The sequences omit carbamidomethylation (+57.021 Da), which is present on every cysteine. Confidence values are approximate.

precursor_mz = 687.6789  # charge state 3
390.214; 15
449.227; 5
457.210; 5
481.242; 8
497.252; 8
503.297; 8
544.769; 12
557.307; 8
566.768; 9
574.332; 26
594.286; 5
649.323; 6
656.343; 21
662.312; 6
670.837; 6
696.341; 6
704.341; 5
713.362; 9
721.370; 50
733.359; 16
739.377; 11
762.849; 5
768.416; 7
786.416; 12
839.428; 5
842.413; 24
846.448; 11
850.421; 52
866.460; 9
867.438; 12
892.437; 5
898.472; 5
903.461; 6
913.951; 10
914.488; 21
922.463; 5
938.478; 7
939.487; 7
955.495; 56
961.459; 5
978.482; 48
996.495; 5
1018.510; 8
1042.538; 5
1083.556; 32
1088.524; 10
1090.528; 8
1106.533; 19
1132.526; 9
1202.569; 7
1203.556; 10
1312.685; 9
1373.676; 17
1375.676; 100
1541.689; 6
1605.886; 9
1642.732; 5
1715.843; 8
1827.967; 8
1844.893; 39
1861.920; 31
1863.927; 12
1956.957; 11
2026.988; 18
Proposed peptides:
1. AQQEKQELQQEM[Oxidation]ALQSR: 99%
Elemental formula: C83H141N27O32S
Calculated mass: 2059.9957 Da
Matched intensity: 58%
Organism: Mus musculus
Observed mass: 2060.015 Da
Order taken from the database: A1-Q2, K5-Q6, Q15-R17
Fragment ions: 390.214 is y3, 457.210 is b4, 503.297 is y4, 544.769 is y9-H2O++, 557.307 is y5-NH3, 574.332 is y5, 662.312 is b11-NH3++, 670.837 is b11++, 696.341 is b6-NH3, 704.341 is y6-NH3, 713.362 is b6, 721.370 is y6, 786.416 is y7-CH4SO, 842.413 is b7, 850.421 is y7, 867.438 is y14++, 922.463 is y15-H2O++, 938.478 is b8-NH3, 939.487 is b8-NH3 isotope, 955.495 is b8, 961.459 is y8-NH3, 978.482 is y8, 1042.538 is y9-CH4SO, 1083.556 is b9, 1088.524 is y9-H2O, 1106.533 is y9, 1202.569 is y10-NH3, 1541.689 is b13-NH3, 1715.843 is y14-H2O, 1844.893 is y15-NH3, 1861.920 is y15

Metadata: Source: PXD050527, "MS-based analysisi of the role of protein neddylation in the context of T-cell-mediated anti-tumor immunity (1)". The sample analysed here came from Mus musculus. The sample: extract: SDS-PAGE lane, in-gel tryptic digest. The digestion used trypsin. The peptides were measured on timsTOF Pro.